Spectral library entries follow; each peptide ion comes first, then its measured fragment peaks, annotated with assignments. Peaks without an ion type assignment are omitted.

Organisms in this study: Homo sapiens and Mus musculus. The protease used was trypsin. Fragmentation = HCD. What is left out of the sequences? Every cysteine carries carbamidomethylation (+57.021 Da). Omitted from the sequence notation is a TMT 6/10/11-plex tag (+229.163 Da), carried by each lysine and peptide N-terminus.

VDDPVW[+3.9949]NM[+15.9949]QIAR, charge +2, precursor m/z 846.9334
(158.092 5) y1-NH3
(175.118 22) y1
(230.169 83) intact tag
(301.243 17) a1
(329.238 17) b1
(444.265 39) b2
(487.304 21) y4
(559.292 100) b3
(656.345 10) b4
(684.376 8) y6-CH4SO
(755.411 20) b5
(814.933 51) precursor-CH4SO++
(945.483 7) b6
(1031.534 3) a7
(1059.533 8) b7
(1070.572 96) y9-CH4SO
(1134.575 6) y9
(1185.601 14) y10-CH4SO
P(correct): 0.90

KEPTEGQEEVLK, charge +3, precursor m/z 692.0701
(230.170 100) intact tag
(358.738 13) b2++
(376.277 82) y1
(489.363 33) y2
(522.317 14) b5++
(588.431 14) y3
(614.854 16) b7++
(679.373 33) b8++
(717.482 11) y4
(743.901 30) b9++
(793.429 11) b10++
(793.928 13) b10++ iso1
(1031.600 12) y7
(1160.642 7) y8
(1358.755 9) y10
P(correct): 0.99